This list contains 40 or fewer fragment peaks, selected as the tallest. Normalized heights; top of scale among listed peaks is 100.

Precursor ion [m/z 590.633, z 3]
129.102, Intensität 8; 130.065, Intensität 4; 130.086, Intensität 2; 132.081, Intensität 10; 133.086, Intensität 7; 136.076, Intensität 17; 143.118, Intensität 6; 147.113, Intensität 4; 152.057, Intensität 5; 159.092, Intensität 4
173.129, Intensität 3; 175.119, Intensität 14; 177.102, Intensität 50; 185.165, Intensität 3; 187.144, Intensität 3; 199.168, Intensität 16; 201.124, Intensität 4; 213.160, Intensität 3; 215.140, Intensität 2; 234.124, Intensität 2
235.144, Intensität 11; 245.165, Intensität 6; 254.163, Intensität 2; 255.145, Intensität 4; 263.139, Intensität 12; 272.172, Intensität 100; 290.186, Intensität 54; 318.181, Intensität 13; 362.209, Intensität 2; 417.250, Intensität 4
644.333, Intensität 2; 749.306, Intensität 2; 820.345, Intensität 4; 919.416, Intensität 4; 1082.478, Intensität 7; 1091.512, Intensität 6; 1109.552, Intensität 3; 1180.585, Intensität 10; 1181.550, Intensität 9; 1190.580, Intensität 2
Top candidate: [Carbamidomethyl]-FLVYVANFDEKDPR
Match probability: 70%
Fragment ions:
| m/z | ion |
|---|---|
| 136.076 | Imm-Y |
| 175.119 | y_1 |
| 177.102 | a_1 |
| 185.165 | int. LV-CO |
| 213.160 | int. LV |
| 235.144 | int. VY-CO |
| 254.163 | y_2-H2O |
| 255.145 | y_2-NH3 |
| 263.139 | int. VY |
| 272.172 | y_2 |
| 290.186 | a_2 |
| 318.181 | b_2 |
| 362.209 | int. VYV |
| 417.250 | b_3 |
| 644.333 | y_5 |
| 1091.512 | y_9 |
| 1190.580 | y_10 |

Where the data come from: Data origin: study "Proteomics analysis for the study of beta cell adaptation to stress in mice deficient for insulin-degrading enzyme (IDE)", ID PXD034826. This sample is of Mus musculus origin. Conditions of this sample: strain: NOD; material: pancreatic islets. Protease: trypsin. MS used: timsTOF. Note that fragments of known charge are reported as if singly charged.